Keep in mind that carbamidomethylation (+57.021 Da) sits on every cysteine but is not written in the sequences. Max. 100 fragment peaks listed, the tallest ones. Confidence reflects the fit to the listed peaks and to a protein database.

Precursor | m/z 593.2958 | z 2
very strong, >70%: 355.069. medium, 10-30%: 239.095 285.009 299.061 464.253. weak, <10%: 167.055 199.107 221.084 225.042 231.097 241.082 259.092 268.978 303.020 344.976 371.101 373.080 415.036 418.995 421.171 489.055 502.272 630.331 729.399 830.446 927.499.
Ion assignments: 502.272: y4; 630.331: y5; 729.399: y6; 830.446: y7; 927.499: y8; 464.253: y8^2; 259.092: b2; 241.082: b2-H2O; 231.097: a2
Possible sequences:
* EEPTVQQAQR, probability 0.99
Modified residues: none; Elemental formula: C48H80N16O19; Mass error: -1.3 ppm; Intensity explained: 21%; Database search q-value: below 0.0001; From protein: Lethal(3)malignant brain tumor-like protein 3 (L3MBTL3, Q96JM7); Position in protein: 659-668; Taxon: Homo sapiens; Observed mass: 1184.577 Da

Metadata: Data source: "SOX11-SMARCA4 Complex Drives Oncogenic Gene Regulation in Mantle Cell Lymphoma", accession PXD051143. The sample comes from Homo sapiens. Proteins were cut into peptides with trypsin. Mass spectrometer: Orbitrap Fusion Lumos. Fragmentation method: HCD.